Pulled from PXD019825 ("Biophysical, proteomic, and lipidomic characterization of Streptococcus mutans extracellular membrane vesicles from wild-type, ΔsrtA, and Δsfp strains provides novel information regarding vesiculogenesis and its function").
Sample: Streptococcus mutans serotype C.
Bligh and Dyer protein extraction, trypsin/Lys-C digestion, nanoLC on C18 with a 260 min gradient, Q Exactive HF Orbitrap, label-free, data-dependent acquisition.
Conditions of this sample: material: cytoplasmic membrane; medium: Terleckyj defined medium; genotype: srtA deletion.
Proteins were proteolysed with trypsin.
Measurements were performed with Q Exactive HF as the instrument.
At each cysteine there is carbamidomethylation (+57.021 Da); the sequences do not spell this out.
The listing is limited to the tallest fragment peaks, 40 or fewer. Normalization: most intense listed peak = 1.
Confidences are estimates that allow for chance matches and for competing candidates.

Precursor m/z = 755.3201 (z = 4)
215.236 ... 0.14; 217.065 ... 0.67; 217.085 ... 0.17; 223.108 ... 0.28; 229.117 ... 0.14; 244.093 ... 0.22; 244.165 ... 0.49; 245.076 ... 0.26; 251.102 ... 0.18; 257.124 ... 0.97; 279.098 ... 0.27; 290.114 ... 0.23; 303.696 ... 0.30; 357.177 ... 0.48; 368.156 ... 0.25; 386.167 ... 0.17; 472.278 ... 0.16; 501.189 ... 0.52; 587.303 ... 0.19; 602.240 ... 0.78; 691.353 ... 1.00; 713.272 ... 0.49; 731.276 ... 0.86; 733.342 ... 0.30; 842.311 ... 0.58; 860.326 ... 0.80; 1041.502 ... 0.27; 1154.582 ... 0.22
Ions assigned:
m/z 257.124: y_2+ +TH
m/z 386.167: y_3+ +E
m/z 501.189: y_4+ +D
m/z 251.102: y_4++
m/z 602.240: y_5+ +T
m/z 731.276: y_6+ +E
m/z 860.326: y_7+ +E
m/z 368.156: y_3-H2O+
m/z 713.272: y_6-H2O+
m/z 842.311: y_7-H2O+
m/z 290.114: b_3-H2O+
m/z 229.117: LD internal
m/z 244.093: NE internal
m/z 245.076: DE internal
m/z 279.098: YD internal
Best match: GSYDETDSLDKLKDAYNNEEETDETH
Estimated probability: 60%
Other candidates: another sequence or form (40%)
Observed mass: 3017.251 Da